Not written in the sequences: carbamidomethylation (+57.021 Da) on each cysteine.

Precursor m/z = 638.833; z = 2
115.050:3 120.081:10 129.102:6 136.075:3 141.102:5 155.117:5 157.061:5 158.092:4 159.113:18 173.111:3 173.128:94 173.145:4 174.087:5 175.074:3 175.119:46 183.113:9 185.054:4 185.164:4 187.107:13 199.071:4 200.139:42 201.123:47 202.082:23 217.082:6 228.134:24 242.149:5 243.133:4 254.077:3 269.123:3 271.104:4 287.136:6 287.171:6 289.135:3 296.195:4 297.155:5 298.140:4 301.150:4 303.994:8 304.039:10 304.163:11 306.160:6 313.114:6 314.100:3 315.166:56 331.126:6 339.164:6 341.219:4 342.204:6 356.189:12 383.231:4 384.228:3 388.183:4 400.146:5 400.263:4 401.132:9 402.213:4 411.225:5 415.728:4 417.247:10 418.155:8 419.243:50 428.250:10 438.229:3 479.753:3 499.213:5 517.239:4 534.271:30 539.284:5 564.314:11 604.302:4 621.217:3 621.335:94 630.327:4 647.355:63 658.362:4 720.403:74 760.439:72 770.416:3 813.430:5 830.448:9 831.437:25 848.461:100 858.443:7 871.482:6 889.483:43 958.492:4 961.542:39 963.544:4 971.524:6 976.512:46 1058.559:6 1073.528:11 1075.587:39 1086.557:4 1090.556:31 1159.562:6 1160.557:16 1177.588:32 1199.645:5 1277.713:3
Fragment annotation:
158.092 y1-NH3
159.113 a2
175.119 y1
187.107 b2
289.135 y2-NH3
301.150 b3
306.160 y2
313.114 internal NSE-H2O
331.126 internal NSE
342.204 internal ILD
388.183 b4
402.213 y3-NH3
418.155 internal SNSE
419.243 y3
479.753 y8-H2O++
499.213 b5-H2O
517.239 y4-NH3
534.271 y4
647.355 y5
760.439 y6
889.483 y7
976.512 y8
1073.528 y9-NH3
1090.556 y9
1160.557 y10-NH3
1177.588 y10
Call: VSNSEILDLMR [0.99]
PTMs: none | Molecular formula: C53H93N15O19S | Theoretical neutral mass: 1275.6493 Da | Bond coverage: 10 of 10 | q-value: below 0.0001 | Residues the ladder does not order: none
Likely co-fragmented peptide: SLNIQVGFIER, charge 2, m/z 638.36; its peaks: b2 201.123, y2 304.163, b3 315.166, y3 417.247, b4 428.250, y4 564.314, y5 621.335, y6 720.403, y7 848.461, y8 961.542, y9 1075.587

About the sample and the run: The sample analysed here came from Helicobacter cinaedi CCUG 18818 = ATCC BAA-847. Proteins were digested with trypsin. The instrument in this experiment was Q Exactive HF.